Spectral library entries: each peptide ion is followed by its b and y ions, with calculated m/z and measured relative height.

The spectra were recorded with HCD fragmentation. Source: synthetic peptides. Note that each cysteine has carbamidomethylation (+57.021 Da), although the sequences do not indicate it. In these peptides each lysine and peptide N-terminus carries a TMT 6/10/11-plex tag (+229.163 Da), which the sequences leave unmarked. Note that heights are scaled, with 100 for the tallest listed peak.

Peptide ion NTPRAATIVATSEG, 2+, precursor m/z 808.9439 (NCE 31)
205.082;9 <y2>|292.114;19 <y3>|344.213;8 <b1>|393.162;10 <y4>|445.261;11 <b2>|
464.199;6 <y5>|471.272;5 <b7++>|527.814;25 <b8++>|577.348;58 <b9++>|612.867;75 <b10++>|
663.391;100 <b11++>|698.415;30 <b4>|706.907;58 <b12++>|771.428;98 <b13++>|777.399;4 <y8>|
941.537;6 <b7>|1054.621;13 <b8>|1153.689;18 <b9>|1172.627;9 <y12>|1224.726;24 <b10>|
1273.675;4 <y13>|1325.774;8 <b11>

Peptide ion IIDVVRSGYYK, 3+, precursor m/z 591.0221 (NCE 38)
343.254;24 <b1>|376.276;36 <y1>|456.338;10 <b2>|463.305;17 <b6++>|506.821;4 <b7++>|
539.339;34 <y2>|551.316;4 <y7++>|571.365;90 <b3>|600.851;100 <y8++>|616.864;5 <b9++>|
658.364;9 <y9++>|670.434;34 <b4>|698.395;5 <b10++>|702.402;4 <y3>|714.906;29 <y10++>|
759.424;18 <y4>|769.502;13 <b5>|846.456;27 <y5>

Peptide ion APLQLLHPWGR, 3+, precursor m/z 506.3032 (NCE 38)
175.119;7 <y1>|232.140;4 <y2>|258.140;8 <y4++>|301.207;23 <b1>|326.669;12 <y5++>|
398.260;4 <b2>|418.220;8 <y3>|501.819;2 <b7++>|511.344;29 <b3>|515.273;100 <y4>|
608.851;2 <y10++>|639.403;46 <b4>|652.331;26 <y5>|752.487;31 <b5>|765.415;10 <y6>|
865.571;16 <b6>|878.500;4 <y7>

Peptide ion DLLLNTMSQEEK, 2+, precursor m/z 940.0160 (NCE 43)
345.197;100 <b1>|376.276;24 <y1>|458.281;65 <b2>|505.318;12 <y2>|571.365;50 <b3>|
634.361;8 <y3>|684.449;17 <b4>|762.419;3 <y4>|798.492;12 <b5>|849.452;7 <y5>|
899.540;5 <b6>|980.492;3 <y6>|1030.580;1 <b7>|1081.540;2 <y7>|1117.612;1 <b8>|
1195.583;2 <y8>|1308.667;1 <y9>

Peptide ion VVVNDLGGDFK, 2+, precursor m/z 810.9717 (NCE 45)
329.239;100 <b1>|376.276;19 <y1>|428.307;55 <b2>|523.344;35 <y2>|527.375;12 <b3>|
638.371;3 <y3>|641.418;5 <b4>|695.393;3 <y4>|752.414;8 <y5>|756.445;19 <b5>|
865.498;6 <y6>|869.529;1 <b6>|980.525;2 <y7>|1094.568;1 <y8>|1098.599;1 <b9>

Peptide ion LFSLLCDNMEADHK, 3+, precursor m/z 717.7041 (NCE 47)
257.171;33 <y2++>|314.684;6 <y3++>|343.254;66 <b1>|350.203;3 <y4++>|376.276;98 <y1>|
490.323;48 <b2>|513.335;64 <y2>|577.355;100 <b3>|628.362;8 <y3>|690.439;62 <b4>|
699.399;7 <y4>|803.523;20 <b5>|828.441;3 <y5>|963.553;2 <b6>|1078.580;8 <b7>|
1192.623;2 <b8>

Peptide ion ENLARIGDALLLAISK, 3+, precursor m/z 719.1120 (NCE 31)
359.213;5 <b1>|376.276;18 <y1>|407.243;9 <b5++>|463.308;54 <y2>|473.256;4 <b2>|
492.295;2 <b7++>|549.809;100 <b8++>|576.392;32 <y3>|585.327;18 <b9++>|586.340;7 <b3>|
641.869;38 <b10++>|647.429;43 <y4>|657.377;5 <b4>|698.411;55 <b11++>

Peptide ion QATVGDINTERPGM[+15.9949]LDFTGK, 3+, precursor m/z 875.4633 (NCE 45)
120.081;8 <imm. F>|358.229;100 <b1>|376.276;28 <y1>|429.266;54 <b2>|433.297;59 <y2>|
530.314;54 <b3>|534.345;25 <y3>|629.382;19 <b4>|681.413;35 <y4>|686.403;12 <b5>|
707.878;2 <b11++>|796.440;12 <y5>|801.430;82 <b6>|909.524;6 <y6>|914.514;10 <b7>|
1028.557;9 <b8>|1129.605;5 <b9>|1258.648;4 <b10>